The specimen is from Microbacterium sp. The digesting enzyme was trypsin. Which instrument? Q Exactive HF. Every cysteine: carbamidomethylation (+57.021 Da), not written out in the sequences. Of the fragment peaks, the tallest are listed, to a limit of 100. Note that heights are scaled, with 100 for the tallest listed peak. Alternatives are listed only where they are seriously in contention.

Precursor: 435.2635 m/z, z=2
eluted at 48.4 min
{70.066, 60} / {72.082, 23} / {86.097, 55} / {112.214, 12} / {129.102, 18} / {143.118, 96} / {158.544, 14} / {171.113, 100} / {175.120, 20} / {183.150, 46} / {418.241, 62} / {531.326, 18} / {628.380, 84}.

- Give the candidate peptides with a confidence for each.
  GLAPLAATR (very strong, 99%)

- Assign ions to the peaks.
  175.120  y1
418.241  y4
531.326  y5
628.380  y6
171.113  b2
143.118  a2
70.066  immonium P
86.097  immonium L/I

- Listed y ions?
  y1, y4, y5 and y6.

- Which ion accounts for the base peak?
  The peak at m/z 171.113 belongs to b2, i.e. the first 2 residues (GL), charge 1+.